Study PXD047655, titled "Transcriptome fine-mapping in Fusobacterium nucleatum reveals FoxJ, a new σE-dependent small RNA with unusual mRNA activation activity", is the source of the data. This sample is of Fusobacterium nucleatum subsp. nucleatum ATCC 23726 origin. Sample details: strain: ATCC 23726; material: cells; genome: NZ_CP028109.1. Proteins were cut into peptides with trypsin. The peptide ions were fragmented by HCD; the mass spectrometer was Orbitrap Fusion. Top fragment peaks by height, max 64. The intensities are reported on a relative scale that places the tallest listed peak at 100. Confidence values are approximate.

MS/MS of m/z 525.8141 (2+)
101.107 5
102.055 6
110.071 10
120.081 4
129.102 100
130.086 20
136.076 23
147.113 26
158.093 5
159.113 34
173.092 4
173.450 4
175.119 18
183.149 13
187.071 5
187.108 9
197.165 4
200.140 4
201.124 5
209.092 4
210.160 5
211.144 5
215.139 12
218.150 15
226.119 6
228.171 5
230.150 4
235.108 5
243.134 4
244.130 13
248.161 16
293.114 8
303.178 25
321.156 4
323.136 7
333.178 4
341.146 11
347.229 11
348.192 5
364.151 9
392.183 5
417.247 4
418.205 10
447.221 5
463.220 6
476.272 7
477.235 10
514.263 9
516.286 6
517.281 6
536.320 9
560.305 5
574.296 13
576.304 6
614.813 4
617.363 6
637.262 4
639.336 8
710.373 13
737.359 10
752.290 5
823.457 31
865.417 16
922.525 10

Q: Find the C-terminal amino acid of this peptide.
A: That is lysine (K).

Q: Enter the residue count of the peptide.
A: Residue count: 9.

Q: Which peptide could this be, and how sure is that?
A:
- KVLAYEVTK	99%

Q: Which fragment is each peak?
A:
a1	101.107
immonium E	102.055
y1-H2O	129.102
y1-NH3	130.086
immonium Y	136.076
y1	147.113
b2-H2O	210.160
b2-NH3	211.144
b2	228.171
y2-H2O	230.150
y2	248.161
y3	347.229
int. LAY	348.192
int. AYE	364.151
int. YEV	392.183
int. AYEV	463.220
y4	476.272
int. LAYE	477.235
y5	639.336
y6	710.373
y7	823.457
y8	922.525

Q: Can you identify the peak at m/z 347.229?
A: You are looking at y3 at m/z 347.229, which corresponds to the last 3 residues (VTK), charge 1+.

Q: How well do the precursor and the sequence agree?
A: The calculated m/z is 525.8133, so the error is +1.5 ppm.

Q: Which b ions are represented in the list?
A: b2.

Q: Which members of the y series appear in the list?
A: y1, y2, y3, y4, y5, y6, y7 and y8.